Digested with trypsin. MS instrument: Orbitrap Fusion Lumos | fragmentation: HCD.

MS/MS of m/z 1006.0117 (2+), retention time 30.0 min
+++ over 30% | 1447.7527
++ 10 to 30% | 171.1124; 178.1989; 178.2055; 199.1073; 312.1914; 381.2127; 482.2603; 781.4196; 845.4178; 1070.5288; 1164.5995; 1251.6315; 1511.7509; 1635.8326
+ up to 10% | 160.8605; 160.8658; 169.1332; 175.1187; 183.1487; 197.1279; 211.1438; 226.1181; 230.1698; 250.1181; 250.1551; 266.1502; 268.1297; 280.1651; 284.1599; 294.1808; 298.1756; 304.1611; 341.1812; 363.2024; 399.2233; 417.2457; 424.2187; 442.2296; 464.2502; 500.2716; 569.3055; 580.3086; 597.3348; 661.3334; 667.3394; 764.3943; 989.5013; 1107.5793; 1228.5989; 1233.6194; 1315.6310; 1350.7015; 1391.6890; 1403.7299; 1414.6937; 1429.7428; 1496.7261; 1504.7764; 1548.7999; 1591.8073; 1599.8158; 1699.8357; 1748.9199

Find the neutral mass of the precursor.
Take the m/z, subtract 1.00728, multiply what remains by 2, and you get 2010.009 Da.

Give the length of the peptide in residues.
It has 19 residues.

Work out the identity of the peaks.
175.12,y1
304.16,y2
417.25,y3
661.33,y5
845.42,y7
1070.53,y9
1228.60,y11
1315.63,y12
1414.69,y13
1511.75,y14
1699.84,y16
199.11,b2
312.19,b3
399.22,b4
500.27,b5
1447.75,b15
597.33,y5-64
781.42,y7-64
1107.58,y10-64
1164.60,y11-64
1251.63,y12-64
1350.70,y13-64
1548.80,y15-64
1635.83,y16-64
1748.92,y17-64
294.18,b3-18
381.21,b4-18
482.26,b5-18
1429.74,b15-18
171.11,a2
169.13,internal PV-28
183.15,internal PI-28
197.13,internal PV
211.14,internal PI
226.12,internal PQ
266.15,internal PVS-18
280.17,internal PIS-18
284.16,internal PVS
298.18,internal PIS
341.18,internal PVSG
424.22,internal TPQP
442.23,internal PVSGT

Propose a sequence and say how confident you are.
TPISTPVSGTPQPSPM(+15.99)IER
Confidence in the match: 95%

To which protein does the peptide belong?
BAR/IMD domain-containing adapter protein 2-like 1 (Baiap2l1, Q9DBJ3), residues 248 to 266.

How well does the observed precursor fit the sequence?
The mass error is -0.2 ppm, as the calculated m/z is 1006.0119.

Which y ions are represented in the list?
y1, y2, y3, y5, y7, y9, y11, y12, y13, y14 and y16.

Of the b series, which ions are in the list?
b2, b3, b4, b5 and b15.